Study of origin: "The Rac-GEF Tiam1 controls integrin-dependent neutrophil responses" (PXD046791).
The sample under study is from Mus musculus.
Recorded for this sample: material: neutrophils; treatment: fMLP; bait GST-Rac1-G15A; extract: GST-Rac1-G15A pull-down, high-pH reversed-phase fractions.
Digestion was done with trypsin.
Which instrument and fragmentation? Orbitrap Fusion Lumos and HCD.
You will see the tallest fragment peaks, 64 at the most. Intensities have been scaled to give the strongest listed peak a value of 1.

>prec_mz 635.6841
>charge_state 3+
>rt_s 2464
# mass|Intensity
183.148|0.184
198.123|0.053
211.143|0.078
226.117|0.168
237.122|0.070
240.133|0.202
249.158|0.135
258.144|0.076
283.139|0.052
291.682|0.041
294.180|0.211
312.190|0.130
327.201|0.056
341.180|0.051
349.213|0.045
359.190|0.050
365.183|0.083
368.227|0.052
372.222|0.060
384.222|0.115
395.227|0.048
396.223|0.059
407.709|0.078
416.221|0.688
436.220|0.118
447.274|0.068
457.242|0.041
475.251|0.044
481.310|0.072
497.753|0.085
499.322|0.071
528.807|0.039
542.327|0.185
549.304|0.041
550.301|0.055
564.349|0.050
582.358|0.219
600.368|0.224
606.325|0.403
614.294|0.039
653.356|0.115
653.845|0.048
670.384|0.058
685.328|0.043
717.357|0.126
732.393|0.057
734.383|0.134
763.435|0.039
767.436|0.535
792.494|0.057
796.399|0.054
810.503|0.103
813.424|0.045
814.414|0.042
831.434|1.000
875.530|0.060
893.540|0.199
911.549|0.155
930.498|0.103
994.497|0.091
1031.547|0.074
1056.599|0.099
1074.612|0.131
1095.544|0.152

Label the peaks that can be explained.
365.183: y3 +M[Oxidation]AK
436.220: y4 +A
549.304: y5 +L
606.325: y6 +G
734.383: y7 +Q
831.434: y8 +P
416.221: y8(2+)
994.497: y9 +Y
497.753: y9(2+)
1095.544: y10 +T
258.144: b2 +EK
499.322: b4 +KL
600.368: b5 +T
349.213: b6(2+) +P
810.503: b7 +I
911.549: b8 +T
1074.612: b9 +Y
372.222: y4-CH4SO
542.327: y6-CH4SO
670.384: y7-CH4SO
717.357: y7-NH3
767.436: y8-CH4SO
814.414: y8-NH3
384.222: y8-CH4SO(2+)
407.709: y8-NH3(2+)
930.498: y9-CH4SO
1031.547: y10-CH4SO
240.133: b2-H2O
368.227: b3-H2O
481.310: b4-H2O
582.358: b5-H2O
291.682: b5-H2O(2+)
792.494: b7-H2O
893.540: b8-H2O
447.274: b8-H2O(2+)
1056.599: b9-H2O
528.807: b9-H2O(2+)
183.148: PI-CO internal
198.123: PQ-CO internal
211.143: PI internal
226.117: PQ internal
283.139: PQG internal
294.180: LTP-H2O internal
312.190: LTP internal
396.223: PQGL internal
475.251: PITY internal
614.294: PQGLAM[Oxidation] internal

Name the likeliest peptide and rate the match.
EKKLTPITYPQGLAM[Oxidation]AK (high, 99%)

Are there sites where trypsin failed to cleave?
Yes, 2: after K2 and K3.

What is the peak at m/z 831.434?
The identity of the m/z 831.434 peak is y8: the last 8 residues (PQGLAMAK), charge 1+.

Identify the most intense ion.
What appears at m/z 831.434 is y8, namely the last 8 residues (PQGLAMAK), charge 1+.